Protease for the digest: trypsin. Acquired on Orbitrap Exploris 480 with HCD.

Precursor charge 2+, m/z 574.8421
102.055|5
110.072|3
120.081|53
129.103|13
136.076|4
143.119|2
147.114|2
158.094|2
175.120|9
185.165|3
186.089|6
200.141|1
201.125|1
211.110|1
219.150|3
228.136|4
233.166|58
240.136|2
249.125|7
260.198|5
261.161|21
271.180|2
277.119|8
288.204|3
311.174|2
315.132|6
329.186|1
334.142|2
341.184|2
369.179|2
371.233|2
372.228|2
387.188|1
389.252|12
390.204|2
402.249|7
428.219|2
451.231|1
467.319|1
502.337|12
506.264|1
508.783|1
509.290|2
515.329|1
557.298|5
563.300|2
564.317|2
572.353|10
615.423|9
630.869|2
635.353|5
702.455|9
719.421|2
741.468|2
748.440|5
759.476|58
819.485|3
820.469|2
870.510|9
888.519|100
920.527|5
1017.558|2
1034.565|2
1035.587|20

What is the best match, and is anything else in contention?
LFEGSLITLR
Conf.: secure
Runners-up: n/a

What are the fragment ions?
* 888.519 = y8
* 759.476 = y7
* 233.166 = a2
* 120.081 = imm F
* 261.161 = b2
* 1035.587 = y9
* 389.252 = y3
* 502.337 = y4
* 702.455 = y6
* 175.120 = y1
* 615.423 = y5
* 870.510 = y8-H2O
* 277.119 = int FE
* 249.125 = int FE-CO
* 102.055 = imm E
* 288.204 = y2
* 390.204 = b3
* 371.233 = y7-H2O^2+
* 741.468 = y7-H2O
* 372.228 = y3-NH3
* 158.094 = y1-NH3
* 509.290 = y9-H2O^2+
* 271.180 = y2-NH3
* 334.142 = int FEG
* 387.188 = int EGSL
* 201.125 = int SL
Further peaks fit a co-eluting peptide: INTALALFER, charge 2, m/z 574.33; its peaks: b2 228.136, b3 329.186, y3 451.231, y4 564.317, y5 635.353, y6 748.440, y8 920.527, y9 1034.565